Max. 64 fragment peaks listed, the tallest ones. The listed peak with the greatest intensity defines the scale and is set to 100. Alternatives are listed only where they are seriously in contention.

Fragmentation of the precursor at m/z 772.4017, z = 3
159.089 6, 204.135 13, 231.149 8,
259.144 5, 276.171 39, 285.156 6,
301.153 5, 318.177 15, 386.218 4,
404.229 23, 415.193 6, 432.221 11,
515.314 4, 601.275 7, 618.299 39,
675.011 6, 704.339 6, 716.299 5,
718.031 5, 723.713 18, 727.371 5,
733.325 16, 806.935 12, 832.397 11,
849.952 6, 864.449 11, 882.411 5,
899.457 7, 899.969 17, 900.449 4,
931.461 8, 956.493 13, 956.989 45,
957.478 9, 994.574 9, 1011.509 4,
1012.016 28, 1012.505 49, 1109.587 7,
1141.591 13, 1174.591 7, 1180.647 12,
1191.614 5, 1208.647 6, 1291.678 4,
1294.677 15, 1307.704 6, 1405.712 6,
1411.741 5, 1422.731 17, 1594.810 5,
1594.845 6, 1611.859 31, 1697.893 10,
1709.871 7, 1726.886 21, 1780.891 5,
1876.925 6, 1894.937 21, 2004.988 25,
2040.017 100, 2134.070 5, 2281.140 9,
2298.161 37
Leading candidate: FKQNADSLNRPIVVDWNNGK
Chance of being right: 99%
Modified residues: none
Calculated mass: 2314.1818 Da
Error: +0.6 ppm
Explained intensity: 53%
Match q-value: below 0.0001
Protein's organism: Sordaria macrospora
Annotation: 159.089 -> Imm-W, 204.135 -> y_2, 259.144 -> b_2-17, 276.171 -> b_2, 301.153 -> y_3-17, 318.177 -> y_3, 386.218 -> b_3-18, 404.229 -> b_3, 415.193 -> y_4-17, 432.221 -> y_4, 601.275 -> y_5-17, 618.299 -> y_5, 704.339 -> b_6, 716.299 -> y_6-17, 733.325 -> y_6, 832.397 -> y_7, 899.457 -> y_16(2+), 931.461 -> y_8, 956.493 -> y_17(2+), 1011.509 -> y_18-18(2+), 1141.591 -> y_10, 1174.591 -> b_10, 1411.741 -> y_12, 1594.845 -> y_14-17, 1611.859 -> y_14, 1697.893 -> b_15, 1709.871 -> y_15-17, 1726.886 -> y_15, 1780.891 -> y_16-17, 1894.937 -> y_17-17, 2040.017 -> y_18

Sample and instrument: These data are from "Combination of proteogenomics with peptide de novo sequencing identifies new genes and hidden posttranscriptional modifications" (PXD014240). This one is from Sordaria macrospora. Sample details: strain: R19027 (wild type); genotype: wild type; genome: PRJNA391581; material: mycelium; time: 7 days; medium: BMM liquid medium; method: trypsin digestion, pH 8. Protease used: trypsin.